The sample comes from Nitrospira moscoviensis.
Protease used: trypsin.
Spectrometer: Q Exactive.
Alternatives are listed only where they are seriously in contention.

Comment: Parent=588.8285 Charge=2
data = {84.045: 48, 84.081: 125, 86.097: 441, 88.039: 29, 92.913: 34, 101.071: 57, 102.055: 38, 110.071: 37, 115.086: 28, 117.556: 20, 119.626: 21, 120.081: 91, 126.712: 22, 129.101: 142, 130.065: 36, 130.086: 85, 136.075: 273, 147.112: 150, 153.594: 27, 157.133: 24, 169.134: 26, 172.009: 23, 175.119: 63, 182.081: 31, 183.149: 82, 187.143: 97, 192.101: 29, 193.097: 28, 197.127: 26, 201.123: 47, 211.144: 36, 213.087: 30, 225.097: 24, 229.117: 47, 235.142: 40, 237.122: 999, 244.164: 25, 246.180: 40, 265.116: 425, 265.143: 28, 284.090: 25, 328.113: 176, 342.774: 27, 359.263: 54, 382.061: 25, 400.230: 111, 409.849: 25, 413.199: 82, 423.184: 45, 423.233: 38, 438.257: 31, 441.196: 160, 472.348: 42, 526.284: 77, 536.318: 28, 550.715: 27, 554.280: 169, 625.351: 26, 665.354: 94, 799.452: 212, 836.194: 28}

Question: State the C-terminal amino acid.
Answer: Lysine, symbol K.

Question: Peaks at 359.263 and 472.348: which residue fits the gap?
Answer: The gap is 113.085, which matches leucine or isoleucine (L/I), residue mass 113.084.

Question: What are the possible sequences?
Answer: TYLPDDILVK
How sure: firm

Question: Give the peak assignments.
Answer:
| m/z | ion |
|---|---|
| 84.081 | imm(K-NH3) |
| 86.097 | imm(L/I) |
| 88.039 | imm(D) |
| 129.101 | y1-H2O+ |
| 130.086 | y1-NH3+ |
| 136.075 | imm(Y) |
| 147.112 | y1+ |
| 183.149 | int(LP-CO) |
| 201.123 | int(DI-CO) |
| 211.144 | int(LP) |
| 213.087 | int(PD) |
| 229.117 | int(DI) |
| 237.122 | a2+ |
| 246.180 | y2+ |
| 265.116 | b2+ |
| 328.113 | int(PDD) |
| 359.263 | y3+ |
| 400.230 | y7++ |
| 441.196 | int(LPDD) |
| 472.348 | y4+ |
| 554.280 | int(PDDIL) |
| 799.452 | y7+ |

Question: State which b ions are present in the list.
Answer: b2.